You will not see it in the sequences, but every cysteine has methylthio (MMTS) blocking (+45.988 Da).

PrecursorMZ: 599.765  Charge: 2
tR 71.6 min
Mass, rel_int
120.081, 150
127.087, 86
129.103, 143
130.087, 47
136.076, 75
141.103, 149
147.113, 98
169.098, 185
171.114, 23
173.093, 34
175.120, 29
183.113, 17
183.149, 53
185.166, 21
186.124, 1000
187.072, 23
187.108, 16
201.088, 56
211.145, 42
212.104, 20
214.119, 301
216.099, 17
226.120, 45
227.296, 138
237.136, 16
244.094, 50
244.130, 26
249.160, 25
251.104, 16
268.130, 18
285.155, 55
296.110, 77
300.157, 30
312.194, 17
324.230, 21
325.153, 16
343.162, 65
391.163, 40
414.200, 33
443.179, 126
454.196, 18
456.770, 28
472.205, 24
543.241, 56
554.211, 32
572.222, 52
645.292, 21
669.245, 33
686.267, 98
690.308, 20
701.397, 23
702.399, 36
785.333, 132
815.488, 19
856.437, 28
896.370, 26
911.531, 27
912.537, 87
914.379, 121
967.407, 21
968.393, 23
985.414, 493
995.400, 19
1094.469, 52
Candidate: NVAEVNEFCK [confident]
Modifications: only the fixed ones; Chemical formula: C50H79N13O17S2; Theoretical neutral mass: 1197.5158 Da; Observed mass: 1197.515 Da
Assigned peaks: {"186.124": "a2+", "985.414": "y8+", "214.119": "b2+", "120.081": "immonium F", "129.103": "y1-H2O+", "785.333": "y6+", "443.179": "y3+", "914.379": "y7+", "147.113": "y1+", "686.267": "y5+", "296.110": "y2+", "343.162": "internal-EVN", "201.088": "internal-AE", "285.155": "b3+", "572.222": "y4+", "244.094": "internal-NE", "130.087": "y1-NH3+", "391.163": "internal-NEF", "173.093": "internal-AE-CO", "414.200": "b4+", "669.245": "y5-NH3+", "554.211": "y4-H2O+", "300.157": "internal-VAE", "896.370": "y7-H2O+", "472.205": "internal-EVNE", "968.393": "y8-NH3+", "171.114": "internal-VA", "967.407": "y8-H2O+", "268.130": "b3-NH3+", "216.099": "internal-NE-CO", "325.153": "internal-EVN-H2O"}

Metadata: The sample material stems from Arabidopsis thaliana. Proteins were proteolysed with trypsin. Instrument: Orbitrap Exploris 480, HCD.